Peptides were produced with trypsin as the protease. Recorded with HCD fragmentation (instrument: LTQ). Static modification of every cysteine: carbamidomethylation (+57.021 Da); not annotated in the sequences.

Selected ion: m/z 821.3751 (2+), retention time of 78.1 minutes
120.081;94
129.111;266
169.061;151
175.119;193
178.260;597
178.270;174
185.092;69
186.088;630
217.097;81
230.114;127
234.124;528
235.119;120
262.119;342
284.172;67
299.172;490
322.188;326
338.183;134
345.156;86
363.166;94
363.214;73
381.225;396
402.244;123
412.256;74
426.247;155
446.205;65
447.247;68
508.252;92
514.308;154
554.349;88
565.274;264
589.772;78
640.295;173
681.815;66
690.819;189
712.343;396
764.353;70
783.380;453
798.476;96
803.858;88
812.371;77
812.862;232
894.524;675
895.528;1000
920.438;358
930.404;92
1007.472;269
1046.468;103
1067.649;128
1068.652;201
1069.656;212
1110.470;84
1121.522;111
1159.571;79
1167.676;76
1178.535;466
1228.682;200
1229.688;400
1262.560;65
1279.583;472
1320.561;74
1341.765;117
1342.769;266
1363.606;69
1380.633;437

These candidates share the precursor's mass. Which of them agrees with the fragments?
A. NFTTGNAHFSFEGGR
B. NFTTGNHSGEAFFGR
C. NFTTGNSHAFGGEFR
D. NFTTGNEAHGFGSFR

Result: C, NFTTGNSHAFGGEFR.

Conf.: 0.99
Matched peaks:
- F immonium, 120.081
- y1, 175.119
- a2, 234.124
- b2, 262.119
- y2, 322.188
- b3-H2O, 345.156
- b3, 363.166
- b4-H2O, 446.205
- y4, 508.252
- y5, 565.274
- y11^2, 589.772
- y12^2, 640.295
- y13-H2O^2, 681.815
- y13^2, 690.819
- y6, 712.343
- y14^2, 764.353
- y7, 783.380
- p-H2O^2, 812.371
- p-NH3^2, 812.862
- y8, 920.438
- b9, 930.404
- y9, 1007.472
- y10, 1121.522
- y11, 1178.535
- y12-NH3, 1262.560
- y12, 1279.583
- b13, 1320.561
- y13-NH3, 1363.606
- y13, 1380.633